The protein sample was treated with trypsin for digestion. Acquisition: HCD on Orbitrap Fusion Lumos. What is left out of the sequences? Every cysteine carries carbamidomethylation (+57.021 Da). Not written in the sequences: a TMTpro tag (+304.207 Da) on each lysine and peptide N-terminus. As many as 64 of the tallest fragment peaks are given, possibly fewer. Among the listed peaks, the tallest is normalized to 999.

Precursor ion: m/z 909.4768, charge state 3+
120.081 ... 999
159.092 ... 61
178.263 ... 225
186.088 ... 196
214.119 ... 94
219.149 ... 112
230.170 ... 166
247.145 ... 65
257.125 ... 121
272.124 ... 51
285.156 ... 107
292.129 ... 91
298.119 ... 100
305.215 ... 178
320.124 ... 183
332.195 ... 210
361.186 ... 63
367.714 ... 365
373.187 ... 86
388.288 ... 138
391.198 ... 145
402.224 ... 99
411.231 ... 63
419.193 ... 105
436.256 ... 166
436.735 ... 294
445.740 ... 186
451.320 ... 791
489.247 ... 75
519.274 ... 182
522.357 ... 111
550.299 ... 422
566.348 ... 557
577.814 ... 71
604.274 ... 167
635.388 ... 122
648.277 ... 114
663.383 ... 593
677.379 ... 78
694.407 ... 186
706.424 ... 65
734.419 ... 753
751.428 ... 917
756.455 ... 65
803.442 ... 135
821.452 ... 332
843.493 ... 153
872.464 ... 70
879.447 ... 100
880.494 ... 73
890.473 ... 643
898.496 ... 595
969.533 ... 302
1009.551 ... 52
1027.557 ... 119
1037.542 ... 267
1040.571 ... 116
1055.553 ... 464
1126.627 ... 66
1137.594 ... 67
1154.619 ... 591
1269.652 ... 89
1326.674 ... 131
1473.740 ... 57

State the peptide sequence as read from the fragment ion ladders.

Precursor m/z = 909.4768, charge = 3+, neutral mass = 2725.409 Da.

The y-ion series, read from the C-terminus, with a start of 19.018 (water plus a proton):
y1 451.320: +432.302 = K(+304.21)
y2 566.348: +115.028 = D
y3 694.407: +128.059 = Q
y4 751.428: +57.021 = G
y5 898.496: +147.068 = F
y6 969.533: +71.037 = A
y7 1040.571: +71.038 = A
The last y ion falls 1685.84 short of MH+, which corresponds to unidentified residues

Starting from a proton (1.007), the b series reads from the N-terminus:
b1 436.256: +435.249 = M with the terminal +304.21
b2 550.299: +114.043 = N
b3 663.383: +113.084 = L/I
b4 734.419: +71.036 = A
b5 821.452: +87.033 = S
b7 1055.553: +234.101 = a gap consistent with A + Y, or F + S, or H + P
b8 1154.619: +99.066 = V
b9 1269.652: +115.033 = maybe D
b10 1326.674: +57.022 = G
b11 1473.740: +147.066 = F

From b 1473.740, y 1040.571 and the neutral mass: 213.11 = a gap consistent with G + R, or N + V

The steps fix MNLAS<234.101>V<115.033>GF<213.11>AAFGQDK, where a mass stands for residues that they leave open. Mass does not tell L from I, so L stands for either.

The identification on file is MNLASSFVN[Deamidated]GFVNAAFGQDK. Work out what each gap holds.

SF accounts for the 234.101 gap (calc. 234.100).
N[Deamidated] accounts for the 115.033 gap (calc. 115.027).
VN accounts for the 213.11 gap (calc. 213.111).
Its calculated mass is 2725.403 Da, and the precursor gives 2725.409.

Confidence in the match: firm, 98%
Interpreted peaks: {"Imm-F": 120.081, "y4": 751.428, "y1": 451.320, "b4": 734.419, "b6-18": 890.473, "y5": 898.496, "b3": 663.383, "b8": 1154.619, "y2": 566.348, "b7": 1055.553, "b2": 550.299, "b5": 821.452, "y6": 969.533, "b7-18": 1037.542, "internal NA": 186.088, "y3": 694.407, "internal N[Deamidated]GF": 320.124, "intact tag": 305.215, "b1": 436.256, "b5-18": 803.442, "b10": 1326.674, "a3": 635.388, "internal NAA": 257.125, "a7": 1027.557, "y7": 1040.571, "internal FV-28": 219.149, "internal VNA": 285.156, "internal FVN[Deamidated]G": 419.193, "internal VN": 214.119, "b9": 1269.652, "y3-17": 677.379, "y5-18": 880.494, "y8^2": 577.814, "b8-17": 1137.594, "a8": 1126.627, "internal FV": 247.145, "a4": 706.424, "internal FVN": 361.186, "b11": 1473.740, "internal VN[Deamidated]G": 272.124}